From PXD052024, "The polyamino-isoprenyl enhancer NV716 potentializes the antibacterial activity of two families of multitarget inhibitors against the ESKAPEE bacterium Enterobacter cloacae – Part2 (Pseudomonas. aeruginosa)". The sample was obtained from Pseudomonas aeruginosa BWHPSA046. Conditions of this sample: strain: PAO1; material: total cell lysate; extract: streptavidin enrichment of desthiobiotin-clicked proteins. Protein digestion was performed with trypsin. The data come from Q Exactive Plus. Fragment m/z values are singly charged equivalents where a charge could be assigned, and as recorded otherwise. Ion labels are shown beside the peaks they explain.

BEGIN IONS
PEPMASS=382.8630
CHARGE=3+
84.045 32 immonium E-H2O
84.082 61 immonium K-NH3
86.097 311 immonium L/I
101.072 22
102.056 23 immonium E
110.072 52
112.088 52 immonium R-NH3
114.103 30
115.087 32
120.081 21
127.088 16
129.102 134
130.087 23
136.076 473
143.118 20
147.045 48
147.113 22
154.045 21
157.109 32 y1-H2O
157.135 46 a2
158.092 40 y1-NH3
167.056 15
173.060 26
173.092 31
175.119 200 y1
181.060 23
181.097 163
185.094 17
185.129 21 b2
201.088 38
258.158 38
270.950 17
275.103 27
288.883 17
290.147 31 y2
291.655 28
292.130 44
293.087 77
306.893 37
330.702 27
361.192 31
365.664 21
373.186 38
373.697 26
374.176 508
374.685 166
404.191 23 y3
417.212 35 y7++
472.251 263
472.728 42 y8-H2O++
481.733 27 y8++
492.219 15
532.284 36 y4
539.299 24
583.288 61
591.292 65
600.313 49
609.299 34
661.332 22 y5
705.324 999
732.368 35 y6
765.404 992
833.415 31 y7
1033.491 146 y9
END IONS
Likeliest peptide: LAETAEKNDR [confident, 99%]
Formula: C46H79N15O19; Cleavages seen: 9 of 9; Protein: Protein PilJ (pilJ, P42257); Organism: Pseudomonas aeruginosa; Observed mass: 1145.567 Da; Order taken from the database: none